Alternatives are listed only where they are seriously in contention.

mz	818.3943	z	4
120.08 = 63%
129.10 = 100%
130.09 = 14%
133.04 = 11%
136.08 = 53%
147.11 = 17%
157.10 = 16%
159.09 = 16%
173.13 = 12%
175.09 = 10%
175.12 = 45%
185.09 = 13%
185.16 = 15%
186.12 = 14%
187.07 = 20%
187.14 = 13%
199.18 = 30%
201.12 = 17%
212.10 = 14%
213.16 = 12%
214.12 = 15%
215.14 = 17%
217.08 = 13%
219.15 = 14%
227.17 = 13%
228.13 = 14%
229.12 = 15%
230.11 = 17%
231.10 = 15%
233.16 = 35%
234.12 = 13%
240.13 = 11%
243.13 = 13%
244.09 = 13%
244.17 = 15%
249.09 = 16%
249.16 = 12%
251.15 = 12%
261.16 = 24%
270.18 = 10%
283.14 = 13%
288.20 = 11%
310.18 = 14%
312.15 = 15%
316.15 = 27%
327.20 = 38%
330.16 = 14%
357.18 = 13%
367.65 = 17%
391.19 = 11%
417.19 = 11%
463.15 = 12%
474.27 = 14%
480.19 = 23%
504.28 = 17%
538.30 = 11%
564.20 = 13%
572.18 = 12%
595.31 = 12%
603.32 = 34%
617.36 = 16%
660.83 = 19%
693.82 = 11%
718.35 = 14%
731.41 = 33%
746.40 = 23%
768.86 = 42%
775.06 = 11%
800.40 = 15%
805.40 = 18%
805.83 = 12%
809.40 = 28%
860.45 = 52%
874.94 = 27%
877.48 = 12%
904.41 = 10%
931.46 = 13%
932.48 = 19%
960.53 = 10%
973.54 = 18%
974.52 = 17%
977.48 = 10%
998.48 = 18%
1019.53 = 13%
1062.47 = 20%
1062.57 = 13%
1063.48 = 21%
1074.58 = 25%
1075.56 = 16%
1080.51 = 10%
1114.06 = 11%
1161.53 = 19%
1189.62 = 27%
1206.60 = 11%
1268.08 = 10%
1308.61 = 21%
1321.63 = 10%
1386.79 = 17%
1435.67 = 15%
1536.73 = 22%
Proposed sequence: NFAM(+15.99)IGLGC(+57.02)GEGGEIIVTDMDTIEKSNLNR
Conf.: probable
Mods: oxidation on M4 and carbamidomethylation on C9; Theoretical neutral mass: 3269.5366 Da; Error: +3.5 ppm; Matched intensity: 34%; Observed mass: 3269.548 Da
Peak annotations:
immonium F	120.08
immonium C(cam)	133.04
y1	175.12
internal-GLG	228.13
a2	234.12
internal-GEG	244.09
internal-DTI-H2O	312.15
internal-VTD	316.15
internal-DTI	330.16
internal-GGEI	357.18
internal-TDMD	463.15
b4	480.19
y10^2	595.31
y5	603.32
y11^2	660.83
y12^2	718.35
y6	731.41
y13^2	768.86
y14-H2O^2	809.40
y7	860.45
y15^2	874.94
y8	973.54
y9	1074.58
y10	1189.62
y12	1435.67
y13	1536.73

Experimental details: Sample source (organism): Homo sapiens. Sample details: clinical group: histologically normal; time: fetal; material: testis; extract: basic reversed-phase peptide fractionation; method: basic reversed-phase fractionation, LTQ Orbitrap Elite; fraction: 28. Digested with trypsin. Precursor fragmentation: HCD.